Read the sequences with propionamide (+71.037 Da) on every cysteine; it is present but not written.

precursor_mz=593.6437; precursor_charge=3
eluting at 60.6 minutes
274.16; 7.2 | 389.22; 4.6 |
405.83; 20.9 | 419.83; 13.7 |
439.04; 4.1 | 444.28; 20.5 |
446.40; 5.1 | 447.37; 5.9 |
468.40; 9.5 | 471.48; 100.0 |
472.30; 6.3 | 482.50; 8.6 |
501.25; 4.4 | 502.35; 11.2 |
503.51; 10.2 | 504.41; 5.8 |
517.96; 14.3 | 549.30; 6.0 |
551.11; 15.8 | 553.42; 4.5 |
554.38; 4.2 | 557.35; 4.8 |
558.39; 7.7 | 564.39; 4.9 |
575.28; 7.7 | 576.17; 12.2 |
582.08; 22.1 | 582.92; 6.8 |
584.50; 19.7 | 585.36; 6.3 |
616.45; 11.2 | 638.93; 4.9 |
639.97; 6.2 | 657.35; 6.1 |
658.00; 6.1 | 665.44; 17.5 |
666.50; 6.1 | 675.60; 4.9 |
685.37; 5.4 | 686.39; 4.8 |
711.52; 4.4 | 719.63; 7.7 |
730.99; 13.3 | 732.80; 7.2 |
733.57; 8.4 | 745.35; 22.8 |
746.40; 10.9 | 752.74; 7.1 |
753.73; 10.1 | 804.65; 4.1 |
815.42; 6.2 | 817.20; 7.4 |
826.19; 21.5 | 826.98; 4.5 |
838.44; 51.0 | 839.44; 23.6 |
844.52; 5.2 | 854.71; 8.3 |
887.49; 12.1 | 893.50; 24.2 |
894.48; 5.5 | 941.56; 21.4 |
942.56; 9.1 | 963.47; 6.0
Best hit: AGWDTHGLPVEIQVEK [0.90]
Chemical formula: C80H123N21O25
Calculated monoisotopic mass: 1777.8999 Da
Mass error: +5.3 ppm
Intensity explained: 46%
Order not fixed by the main ion series: W3-D4, T5-L8, Q13-K16
Assigned peaks: [(419.83, "b8++"), (468.40, "b9++"), (471.48, "y8++"), (517.96, "b10++"), (551.11, "y14+++"), (616.45, "y5"), (638.93, "b12++"), (675.60, "y12++"), (745.35, "y6"), (746.40, "y6 isotope"), (826.19, "y14++"), (838.44, "b8"), (839.44, "b8 isotope"), (844.52, "y7"), (854.71, "y15++"), (941.56, "y8"), (942.56, "y8 isotope")]

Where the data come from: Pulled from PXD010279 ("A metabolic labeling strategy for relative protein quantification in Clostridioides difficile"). Taxon: Clostridioides difficile 630. Proteolysis was carried out with trypsin. Fragmentation was carried out by CID, with LTQ Orbitrap Velos as the instrument. MS2 resolution: low (0.5 m/z tolerance).